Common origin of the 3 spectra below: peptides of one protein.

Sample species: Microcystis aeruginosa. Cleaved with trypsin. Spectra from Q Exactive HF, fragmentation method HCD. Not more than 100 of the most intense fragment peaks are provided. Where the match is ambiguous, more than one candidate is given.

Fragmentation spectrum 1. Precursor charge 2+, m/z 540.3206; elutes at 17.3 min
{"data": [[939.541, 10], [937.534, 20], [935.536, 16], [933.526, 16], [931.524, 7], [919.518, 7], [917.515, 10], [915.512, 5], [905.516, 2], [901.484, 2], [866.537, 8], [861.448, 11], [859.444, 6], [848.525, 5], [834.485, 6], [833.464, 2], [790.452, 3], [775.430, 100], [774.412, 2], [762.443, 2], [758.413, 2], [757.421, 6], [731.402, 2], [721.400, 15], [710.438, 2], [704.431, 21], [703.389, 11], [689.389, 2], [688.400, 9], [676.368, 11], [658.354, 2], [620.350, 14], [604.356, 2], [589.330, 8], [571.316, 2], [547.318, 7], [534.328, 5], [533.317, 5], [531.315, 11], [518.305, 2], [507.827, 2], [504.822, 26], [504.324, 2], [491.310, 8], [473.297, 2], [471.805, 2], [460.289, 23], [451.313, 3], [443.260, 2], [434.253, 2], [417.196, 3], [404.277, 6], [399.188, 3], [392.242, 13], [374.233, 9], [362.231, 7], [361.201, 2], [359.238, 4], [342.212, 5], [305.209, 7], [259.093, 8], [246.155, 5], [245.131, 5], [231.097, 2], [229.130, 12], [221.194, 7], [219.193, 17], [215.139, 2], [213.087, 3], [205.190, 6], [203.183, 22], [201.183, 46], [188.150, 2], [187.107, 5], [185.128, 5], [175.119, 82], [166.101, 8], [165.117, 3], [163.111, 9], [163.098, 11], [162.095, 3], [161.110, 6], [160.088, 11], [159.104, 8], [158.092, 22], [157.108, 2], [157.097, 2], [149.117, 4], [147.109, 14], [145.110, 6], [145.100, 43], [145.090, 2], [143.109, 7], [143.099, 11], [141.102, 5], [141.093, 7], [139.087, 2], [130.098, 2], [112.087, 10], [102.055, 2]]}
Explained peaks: 175.12 y1 +R | 246.16 y2 +A | 359.24 y3 +L | 460.29 y4 +T | 589.33 y5 +E | 688.40 y6 +V | 392.24 b1 +(itraq8)-S | 491.31 b2 +V | 620.35 b3 +E | 721.40 b4 +T | 834.49 b5 +L | 905.52 b6 +A | 157.11 y1-H2O | 158.09 y1-NH3 | 229.13 y2-NH3 | 342.21 y3-NH3 | 443.26 y4-NH3 | 571.32 y5-H2O | 473.30 b2-H2O | 703.39 b4-H2O | 531.32 precursor-H2O++ | 102.06 E immonium | 112.09 R-NH3 immonium | 305.21 intact tag
Likeliest peptide: (itraq8)-SVETLAR [0.99]

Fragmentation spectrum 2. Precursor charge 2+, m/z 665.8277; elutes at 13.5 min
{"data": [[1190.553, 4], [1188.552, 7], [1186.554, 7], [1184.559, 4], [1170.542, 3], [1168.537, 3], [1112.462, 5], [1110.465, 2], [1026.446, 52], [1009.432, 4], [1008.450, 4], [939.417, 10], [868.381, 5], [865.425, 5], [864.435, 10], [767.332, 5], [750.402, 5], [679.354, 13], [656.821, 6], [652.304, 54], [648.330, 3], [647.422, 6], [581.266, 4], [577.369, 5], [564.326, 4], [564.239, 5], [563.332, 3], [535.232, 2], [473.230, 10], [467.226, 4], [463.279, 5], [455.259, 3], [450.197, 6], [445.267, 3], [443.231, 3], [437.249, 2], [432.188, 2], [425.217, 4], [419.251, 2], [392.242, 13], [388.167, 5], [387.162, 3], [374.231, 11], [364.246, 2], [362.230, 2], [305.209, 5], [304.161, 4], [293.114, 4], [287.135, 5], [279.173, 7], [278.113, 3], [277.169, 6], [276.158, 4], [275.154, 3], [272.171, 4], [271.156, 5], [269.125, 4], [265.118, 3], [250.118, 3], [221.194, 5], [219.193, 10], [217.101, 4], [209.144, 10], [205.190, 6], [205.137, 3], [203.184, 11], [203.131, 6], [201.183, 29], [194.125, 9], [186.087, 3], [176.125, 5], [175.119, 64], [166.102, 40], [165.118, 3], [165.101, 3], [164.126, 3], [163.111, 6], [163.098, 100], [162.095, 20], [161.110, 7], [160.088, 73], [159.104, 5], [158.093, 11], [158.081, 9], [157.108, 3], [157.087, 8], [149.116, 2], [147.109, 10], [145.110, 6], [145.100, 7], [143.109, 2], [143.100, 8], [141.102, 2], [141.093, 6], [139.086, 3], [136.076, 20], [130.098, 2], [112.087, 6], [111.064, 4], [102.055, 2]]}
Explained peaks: 175.12 y1 +R | 304.16 y2 +E | 467.23 y3 +Y | 581.27 y4 +N | 652.30 y5 +A | 767.33 y6 +D | 868.38 y7 +T | 939.42 y8 +A | 392.24 b1 +(itraq8)-S | 463.28 b2 +A | 564.33 b3 +T | 679.35 b4 +D | 750.40 b5 +A | 864.44 b6 +N | 157.11 y1-H2O | 158.09 y1-NH3 | 287.14 y2-NH3 | 450.20 y3-NH3 | 564.24 y4-NH3 | 445.27 b2-H2O | 364.25 a1 | 656.82 precursor-H2O++ | 102.06 E immonium | 112.09 R-NH3 immonium | 136.08 Y immonium | 176.13 y1 13C
Likeliest peptide: (itraq8)-SATDANYER [0.99]

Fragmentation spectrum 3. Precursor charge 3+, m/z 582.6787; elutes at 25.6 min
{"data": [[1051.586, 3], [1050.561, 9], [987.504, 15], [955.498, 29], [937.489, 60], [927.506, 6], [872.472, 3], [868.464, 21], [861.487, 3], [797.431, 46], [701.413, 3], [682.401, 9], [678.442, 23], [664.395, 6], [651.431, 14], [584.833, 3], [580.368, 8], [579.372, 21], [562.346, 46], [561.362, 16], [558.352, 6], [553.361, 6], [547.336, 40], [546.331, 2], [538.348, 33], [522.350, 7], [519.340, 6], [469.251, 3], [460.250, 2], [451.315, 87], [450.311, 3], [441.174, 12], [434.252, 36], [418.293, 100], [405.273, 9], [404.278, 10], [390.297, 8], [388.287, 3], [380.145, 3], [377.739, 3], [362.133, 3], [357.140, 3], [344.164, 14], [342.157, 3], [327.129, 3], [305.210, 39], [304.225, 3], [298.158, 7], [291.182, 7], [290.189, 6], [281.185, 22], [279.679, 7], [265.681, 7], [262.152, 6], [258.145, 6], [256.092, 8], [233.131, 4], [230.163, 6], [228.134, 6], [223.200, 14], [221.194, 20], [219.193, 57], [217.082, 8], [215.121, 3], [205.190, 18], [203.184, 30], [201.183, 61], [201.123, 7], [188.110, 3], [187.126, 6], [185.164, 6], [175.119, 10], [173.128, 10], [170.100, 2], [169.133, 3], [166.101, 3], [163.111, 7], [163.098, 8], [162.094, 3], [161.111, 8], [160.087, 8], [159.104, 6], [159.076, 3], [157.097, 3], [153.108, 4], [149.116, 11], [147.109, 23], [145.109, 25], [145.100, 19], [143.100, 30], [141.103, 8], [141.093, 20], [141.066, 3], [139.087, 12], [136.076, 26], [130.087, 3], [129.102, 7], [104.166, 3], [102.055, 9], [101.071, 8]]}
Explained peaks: 451.32 y1 +K(itraq8) | 579.37 y2 +Q | 290.19 y2++ | 678.44 y3 +V | 418.29 b1 +(itraq8)-I | 682.40 b3 +YT | 797.43 b4 +D | 868.46 b5 +A | 955.50 b6 +S | 561.36 y2-H2O | 562.35 y2-NH3 | 664.40 b3-H2O | 937.49 b6-H2O | 1050.56 b7-H2O | 390.30 a1 | 553.36 a2 | 927.51 a6 | 362.13 internal YTD-H2O | 380.15 internal YTD | 101.07 Q immonium | 136.08 Y immonium | 305.21 intact tag
Likeliest peptide: (itraq8)-IYTDASIVQK(itraq8) [0.99]

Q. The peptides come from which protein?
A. L-glutamate gamma-semialdehyde dehydrogenase (putA, B0JY14).

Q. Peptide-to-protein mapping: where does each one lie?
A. SVETLAR (119-125), SATDANYER (338-346), IYTDASIVQK (729-738).

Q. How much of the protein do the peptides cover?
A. They cover 26 of 989 residues (3%).